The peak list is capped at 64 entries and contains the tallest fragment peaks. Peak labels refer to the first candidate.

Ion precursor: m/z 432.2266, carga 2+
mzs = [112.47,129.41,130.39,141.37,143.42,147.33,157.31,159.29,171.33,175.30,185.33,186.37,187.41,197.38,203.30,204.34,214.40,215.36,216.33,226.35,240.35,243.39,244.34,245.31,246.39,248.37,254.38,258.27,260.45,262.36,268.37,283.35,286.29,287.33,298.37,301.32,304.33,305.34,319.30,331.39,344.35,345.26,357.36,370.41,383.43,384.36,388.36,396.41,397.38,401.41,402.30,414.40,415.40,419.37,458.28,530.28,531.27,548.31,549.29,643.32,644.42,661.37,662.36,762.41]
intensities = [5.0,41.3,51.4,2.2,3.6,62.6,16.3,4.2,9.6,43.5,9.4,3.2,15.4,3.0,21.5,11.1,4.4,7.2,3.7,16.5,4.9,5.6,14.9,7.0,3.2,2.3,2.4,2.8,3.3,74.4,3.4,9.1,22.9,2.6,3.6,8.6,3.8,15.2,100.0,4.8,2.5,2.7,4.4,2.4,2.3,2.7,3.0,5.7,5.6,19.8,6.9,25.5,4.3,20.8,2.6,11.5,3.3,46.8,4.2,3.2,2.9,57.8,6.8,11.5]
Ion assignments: y1 at 147.33 | y3 at 305.34 | y4 at 419.37 | y5 at 548.31 | y6 at 661.37 | y7 at 762.41 | b2 at 203.30 | y1-H2O at 129.41 | y4-H2O at 401.41 | b2-H2O at 185.33 | b3-H2O at 298.37 | a2 at 175.30 | y5+i at 549.29 | y6+i at 662.36
Leading candidate: TTIENTGK - 0.99
Modifications: none | Calculated mass: 862.4396 Da | Error: -1.1 ppm | Share of listed intensity explained: 41% | Backbone bonds with an ion: 6 of 7 | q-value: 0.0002 | Precursor neutral mass: 862.439 Da | Residues whose order the peaks leave open: T6-G7

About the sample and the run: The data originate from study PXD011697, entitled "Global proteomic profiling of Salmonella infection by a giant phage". The sample originates from Salmonella phage SPN3US. The sample: material: cells; medium: M9CA medium with glucose. Protease used: trypsin. MS instrument: Orbitrap Fusion Lumos. Expect fragment mass errors of up to 0.5 m/z.